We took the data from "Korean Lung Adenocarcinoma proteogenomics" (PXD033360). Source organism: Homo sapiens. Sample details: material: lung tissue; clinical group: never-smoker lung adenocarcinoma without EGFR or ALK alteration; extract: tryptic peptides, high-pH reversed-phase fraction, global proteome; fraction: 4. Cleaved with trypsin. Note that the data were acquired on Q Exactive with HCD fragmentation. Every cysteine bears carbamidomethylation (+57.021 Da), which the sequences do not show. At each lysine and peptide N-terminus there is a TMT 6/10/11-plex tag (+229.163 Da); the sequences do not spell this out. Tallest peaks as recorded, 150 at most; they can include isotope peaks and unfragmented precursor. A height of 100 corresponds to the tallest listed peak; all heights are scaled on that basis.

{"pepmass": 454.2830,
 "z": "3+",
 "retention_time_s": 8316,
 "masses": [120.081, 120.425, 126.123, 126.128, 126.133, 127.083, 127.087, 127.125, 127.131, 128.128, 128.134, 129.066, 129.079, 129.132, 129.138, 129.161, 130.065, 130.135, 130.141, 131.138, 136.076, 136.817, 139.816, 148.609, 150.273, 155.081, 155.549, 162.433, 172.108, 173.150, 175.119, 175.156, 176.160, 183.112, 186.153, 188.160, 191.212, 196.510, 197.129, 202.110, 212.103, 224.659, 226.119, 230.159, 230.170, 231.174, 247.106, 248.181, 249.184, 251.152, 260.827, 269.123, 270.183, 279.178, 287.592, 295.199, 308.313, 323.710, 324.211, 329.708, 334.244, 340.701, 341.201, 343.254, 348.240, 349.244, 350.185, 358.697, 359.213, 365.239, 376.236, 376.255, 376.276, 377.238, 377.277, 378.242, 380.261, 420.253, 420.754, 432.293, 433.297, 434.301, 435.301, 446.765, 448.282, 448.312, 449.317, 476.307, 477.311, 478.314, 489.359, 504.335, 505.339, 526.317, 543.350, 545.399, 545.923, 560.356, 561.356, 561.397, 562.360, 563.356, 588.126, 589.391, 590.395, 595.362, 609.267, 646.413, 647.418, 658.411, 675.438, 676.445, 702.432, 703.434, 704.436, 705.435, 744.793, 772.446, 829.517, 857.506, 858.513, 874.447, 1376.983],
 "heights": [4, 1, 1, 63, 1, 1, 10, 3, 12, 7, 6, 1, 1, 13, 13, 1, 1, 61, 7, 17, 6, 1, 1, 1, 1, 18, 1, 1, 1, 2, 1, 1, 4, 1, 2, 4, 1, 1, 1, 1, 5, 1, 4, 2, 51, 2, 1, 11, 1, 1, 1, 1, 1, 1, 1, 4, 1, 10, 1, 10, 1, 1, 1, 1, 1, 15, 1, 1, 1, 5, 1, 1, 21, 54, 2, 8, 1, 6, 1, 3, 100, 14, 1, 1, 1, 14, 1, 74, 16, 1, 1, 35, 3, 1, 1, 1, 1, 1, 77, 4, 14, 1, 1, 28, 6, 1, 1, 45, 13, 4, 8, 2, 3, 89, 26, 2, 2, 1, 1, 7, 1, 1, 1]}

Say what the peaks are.
y1 = 376.28, y2 = 433.30, y3 = 504.34, y4 = 561.36, y5 = 658.41, y5(2+) = 329.71, y7 = 772.45, b1 = 377.24, b2 = 476.31, b3 = 589.39, b4 = 646.41, b5 = 703.43, b7 = 857.51, a1 = 349.24, a2 = 448.31, a3 = 561.40, a5 = 675.44, a7 = 829.52, precursor-18(3+) = 448.28, GP-28 internal = 127.09, GA internal = 129.07, GP internal = 155.08, GGP internal = 212.10, PGA internal = 226.12, GGPG internal = 269.12, VLG internal = 270.18, imm F = 120.08, cleaved tag = 230.17, reporter ion = 126.12, reporter ion = 126.13, reporter ion = 126.13, reporter ion = 127.13, reporter ion = 127.13, reporter ion = 128.13, reporter ion = 128.13, reporter ion = 129.13, reporter ion = 129.14, reporter ion = 130.14, reporter ion = 130.14, reporter ion = 131.14, cleaved tag+i = 231.17, y1+i = 377.28, b1+i = 378.24, y2+i = 434.30, y2+2i = 435.30, a2+i = 449.32, b2+i = 477.31, b2+2i = 478.31, y3+i = 505.34, y4+i = 562.36, b3+i = 590.40, b4+i = 647.42, a5+i = 676.45, b5+i = 704.44, b5+2i = 705.44, b7+i = 858.51

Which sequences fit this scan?
FVLGGPGAGK
Probability: 99%
Competing matches: -